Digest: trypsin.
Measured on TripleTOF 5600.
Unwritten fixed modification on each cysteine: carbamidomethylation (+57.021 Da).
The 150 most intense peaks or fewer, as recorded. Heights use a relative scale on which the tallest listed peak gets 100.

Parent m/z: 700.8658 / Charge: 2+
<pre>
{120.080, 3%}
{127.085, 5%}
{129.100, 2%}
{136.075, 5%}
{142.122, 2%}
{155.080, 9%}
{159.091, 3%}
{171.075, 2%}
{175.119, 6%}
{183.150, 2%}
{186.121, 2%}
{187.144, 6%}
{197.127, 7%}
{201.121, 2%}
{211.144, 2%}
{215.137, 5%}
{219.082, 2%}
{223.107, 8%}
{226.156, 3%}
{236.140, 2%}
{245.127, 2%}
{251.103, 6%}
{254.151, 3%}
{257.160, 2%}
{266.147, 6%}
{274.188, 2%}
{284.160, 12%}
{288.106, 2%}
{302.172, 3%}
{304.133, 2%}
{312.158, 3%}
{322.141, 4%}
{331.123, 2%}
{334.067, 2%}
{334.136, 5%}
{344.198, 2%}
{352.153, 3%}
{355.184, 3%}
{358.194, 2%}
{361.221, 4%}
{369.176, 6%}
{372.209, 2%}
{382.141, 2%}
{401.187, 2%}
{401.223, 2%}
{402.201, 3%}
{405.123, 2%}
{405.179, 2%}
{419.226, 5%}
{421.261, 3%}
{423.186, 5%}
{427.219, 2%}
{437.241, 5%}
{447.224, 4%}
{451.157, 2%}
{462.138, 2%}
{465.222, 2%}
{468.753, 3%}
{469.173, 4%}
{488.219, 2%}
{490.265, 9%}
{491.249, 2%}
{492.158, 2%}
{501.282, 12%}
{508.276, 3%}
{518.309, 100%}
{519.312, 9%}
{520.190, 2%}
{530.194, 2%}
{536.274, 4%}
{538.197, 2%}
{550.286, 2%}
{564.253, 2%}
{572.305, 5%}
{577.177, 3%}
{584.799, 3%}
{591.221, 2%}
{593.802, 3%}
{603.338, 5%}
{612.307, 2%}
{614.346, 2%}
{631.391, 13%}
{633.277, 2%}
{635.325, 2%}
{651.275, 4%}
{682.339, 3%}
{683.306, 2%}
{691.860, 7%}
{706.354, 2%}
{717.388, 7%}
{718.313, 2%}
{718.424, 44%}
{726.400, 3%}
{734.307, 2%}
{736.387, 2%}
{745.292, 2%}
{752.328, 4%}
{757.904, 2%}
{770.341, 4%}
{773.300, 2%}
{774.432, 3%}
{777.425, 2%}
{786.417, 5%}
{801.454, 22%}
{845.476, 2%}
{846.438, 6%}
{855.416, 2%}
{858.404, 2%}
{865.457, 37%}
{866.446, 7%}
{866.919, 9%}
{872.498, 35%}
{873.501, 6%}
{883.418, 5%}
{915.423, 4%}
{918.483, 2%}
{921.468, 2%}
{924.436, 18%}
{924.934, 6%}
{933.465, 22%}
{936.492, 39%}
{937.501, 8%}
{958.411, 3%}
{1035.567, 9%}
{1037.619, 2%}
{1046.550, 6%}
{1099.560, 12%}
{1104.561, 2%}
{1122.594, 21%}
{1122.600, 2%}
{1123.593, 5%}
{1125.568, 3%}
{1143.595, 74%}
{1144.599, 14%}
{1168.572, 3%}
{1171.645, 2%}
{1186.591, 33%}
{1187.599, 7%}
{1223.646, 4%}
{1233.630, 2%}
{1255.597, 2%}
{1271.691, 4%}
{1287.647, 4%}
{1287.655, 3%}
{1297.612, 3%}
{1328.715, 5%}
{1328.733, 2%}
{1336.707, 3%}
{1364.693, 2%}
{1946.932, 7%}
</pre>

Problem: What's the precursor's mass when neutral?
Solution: Result 1399.717 Da; calc: (m/z − 1.00728) × 2.

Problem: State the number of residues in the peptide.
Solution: Residues: 12.

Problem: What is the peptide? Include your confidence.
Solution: LTSYAM(ox)SIPFVR
Estimated probability: 0.99
Other possibilities: n/a

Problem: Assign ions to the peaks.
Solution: 518.309 is y4, 718.424 is y6, 936.492 is y8, 865.457 is y7, 872.498 is y8-64, 1186.591 is y10, 1122.594 is y10-64, 631.391 is y5, 284.160 is b3-18, 501.282 is y4-17, 1099.560 is y9, 1035.567 is y9-64, 519.312 is y4 isotope, 223.107 is SY-28 internal, 937.501 is y8 isotope, 691.860 is precursor-18(2+), 1187.599 is y10 isotope, 197.127 is b2-18, 251.103 is SY internal, 187.144 is a2, 873.501 is y8-64 isotope, 175.119 is y1, 215.137 is b2, 883.418 is b8, 136.075 is Y immonium, 1123.593 is y10-64 isotope, 423.186 is TSYA internal, 770.341 is b7, 322.141 is SYA internal, 1287.647 is y11, 469.173 is SYAM(ox) internal, 752.328 is b7-18, 536.274 is b5, 1223.646 is y11-64, 447.224 is b4-18, 1168.572 is y10-18, 468.753 is y8(2+), 584.799 is y10-18(2+), 593.802 is y10(2+), 352.153 is TSY internal, 421.261 is y3, 120.080 is F immonium, 508.276 is a5, 302.172 is b3, 683.306 is b6, 344.198 is PFV internal, 274.188 is y2, 245.127 is PF internal, 183.150 is IP-28 internal, 219.082 is AM(ox) internal, 918.483 is y8-18, 382.141 is YAM(ox) internal, 211.144 is IP internal, 550.286 is y9(2+), 635.325 is y11-18(2+), 257.160 is y2-17

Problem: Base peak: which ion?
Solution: The identity of the m/z 518.309 peak is y4: the last 4 residues (PFVR), charge 1+.

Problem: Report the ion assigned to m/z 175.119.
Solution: m/z 175.119 is labelled y1, which refers to the last residue (R), charge 1+.

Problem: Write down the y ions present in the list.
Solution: y1, y2, y3, y4, y5, y6, y7, y8, y9, y10 and y11.